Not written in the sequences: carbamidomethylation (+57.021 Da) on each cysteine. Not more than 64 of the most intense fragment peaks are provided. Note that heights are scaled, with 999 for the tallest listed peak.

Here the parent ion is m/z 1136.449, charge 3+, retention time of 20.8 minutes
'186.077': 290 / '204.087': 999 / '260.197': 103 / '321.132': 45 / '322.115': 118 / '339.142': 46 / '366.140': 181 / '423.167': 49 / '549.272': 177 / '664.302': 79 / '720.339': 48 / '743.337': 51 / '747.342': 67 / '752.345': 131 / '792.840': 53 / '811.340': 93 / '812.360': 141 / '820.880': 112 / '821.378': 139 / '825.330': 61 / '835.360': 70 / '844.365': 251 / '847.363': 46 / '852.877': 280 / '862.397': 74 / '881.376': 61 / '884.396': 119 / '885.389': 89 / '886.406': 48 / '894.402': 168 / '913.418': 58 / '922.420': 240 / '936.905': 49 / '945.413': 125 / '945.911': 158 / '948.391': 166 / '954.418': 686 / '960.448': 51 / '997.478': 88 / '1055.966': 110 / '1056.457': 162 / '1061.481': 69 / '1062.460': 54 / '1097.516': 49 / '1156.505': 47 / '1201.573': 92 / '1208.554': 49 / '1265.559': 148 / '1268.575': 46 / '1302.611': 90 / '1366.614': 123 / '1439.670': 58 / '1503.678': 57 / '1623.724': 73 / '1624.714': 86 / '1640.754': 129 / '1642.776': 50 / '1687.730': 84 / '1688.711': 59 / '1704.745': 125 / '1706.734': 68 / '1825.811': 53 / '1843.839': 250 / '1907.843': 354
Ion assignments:
| m/z | ion |
|---|---|
| 186.077 | ox HexNAc-H2O |
| 204.087 | ox HexNAc |
| 260.197 | y2 |
| 321.132 | b3-H2O |
| 322.115 | b3-NH3 |
| 339.142 | b3 |
| 366.140 | ox HexHexNAc |
| 423.167 | b4-NH3 |
| 549.272 | y4 |
| 664.302 | y5 |
| 720.339 | y12-CH4SO 2+ |
| 743.337 | y12-H2O 2+ |
| 747.342 | y6-CH4SO |
| 752.345 | y12 2+ |
| 811.340 | y6 |
| 852.877 | Y0 2+ |
| 884.396 | y7-CH4SO |
| 948.391 | y7 |
| 954.418 | Y1 2+ |
| 997.478 | y8-CH4SO |
| 1055.966 | Y2 2+ |
| 1061.481 | y8 |
| 1156.505 | b10 |
| 1201.573 | y10-CH4SO |
| 1208.554 | y9 |
| 1265.559 | y10 |
| 1302.611 | y11-CH4SO |
| 1366.614 | y11 |
| 1439.670 | y12-CH4SO |
| 1503.678 | y12 |
| 1704.745 | Y0 |
| 1907.843 | Y1 |
Candidate sequences:
#1 SN[+1702.5813]HTGFLHM[+15.9949]DCEIK 90%
Modified residues: an N-glycan of composition HexNAc2Hex8 on N2 and oxidation on M9 | Matched intensity: 62% | Backbone bonds with an ion: 10 of 13 | Protein: Inactive rhomboid protein 2 (RHBDF2, Q6PJF5)

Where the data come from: The biological source of the sample is Homo sapiens. enzyme=trypsin. Peptides were fragmented with HCD and the spectra were recorded on Q Exactive.